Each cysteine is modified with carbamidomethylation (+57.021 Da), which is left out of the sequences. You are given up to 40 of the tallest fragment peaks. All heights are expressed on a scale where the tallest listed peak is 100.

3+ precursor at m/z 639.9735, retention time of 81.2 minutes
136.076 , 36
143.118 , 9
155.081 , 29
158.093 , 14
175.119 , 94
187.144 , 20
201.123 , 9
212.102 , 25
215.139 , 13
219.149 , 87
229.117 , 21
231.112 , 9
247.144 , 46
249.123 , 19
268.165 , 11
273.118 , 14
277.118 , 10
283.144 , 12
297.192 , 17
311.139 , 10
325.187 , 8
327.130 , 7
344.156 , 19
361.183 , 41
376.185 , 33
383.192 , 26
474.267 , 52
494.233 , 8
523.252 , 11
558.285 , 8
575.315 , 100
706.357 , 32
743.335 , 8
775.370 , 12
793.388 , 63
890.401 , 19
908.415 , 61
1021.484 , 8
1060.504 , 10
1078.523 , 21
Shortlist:
* FVEFYGPGLDSMTLADR (very strong)
Modified residues: none; Calculated mass: 1916.8978 Da; Precursor mass error: +0.4 ppm; Share of listed intensity explained: 94%; Bonds covered: 12 of 16; Residues the ladder does not order: F1-V2, Y5-G6, G8-L9, A15-D16
Ion assignments:
136.076 , 36 imm(Y)
143.118 , 9 n/a
155.081 , 29 internal-GP
158.093 , 14 y1-NH3
175.119 , 94 y1
187.144 , 20 internal-TL-CO
201.123 , 9 internal-VE-CO
212.102 , 25 internal-GPG
215.139 , 13 internal-TL
219.149 , 87 a2
229.117 , 21 internal-VE
231.112 , 9 n/a
247.144 , 46 b2
249.123 , 19 internal-EF-CO
268.165 , 11 internal-PGL
273.118 , 14 y2-NH3
277.118 , 10 internal-EF
283.144 , 12 internal-FY-CO
297.192 , 17 n/a
311.139 , 10 internal-FY
325.187 , 8 internal-GPGL
327.130 , 7 n/a
344.156 , 19 y3-NH3
361.183 , 41 y3
376.185 , 33 b3
383.192 , 26 internal-PGLD
474.267 , 52 y4
494.233 , 8 n/a
523.252 , 11 b4
558.285 , 8 y5-NH3
575.315 , 100 y5
706.357 , 32 y6
743.335 , 8 b6
775.370 , 12 y7-H2O
793.388 , 63 y7
890.401 , 19 y8-H2O
908.415 , 61 y8
1021.484 , 8 n/a
1060.504 , 10 y10-H2O
1078.523 , 21 y10

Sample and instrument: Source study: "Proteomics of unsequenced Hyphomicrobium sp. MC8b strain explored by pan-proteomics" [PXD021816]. Derived from Hyphomicrobium sp. MC8b. Recorded for this sample: strain: MC8b; material: cells; medium: mineral minimal medium; time: exponential phase; genome: PRJEB40967. Peptides were produced with trypsin as the protease. Spectrometer: Q Exactive HF.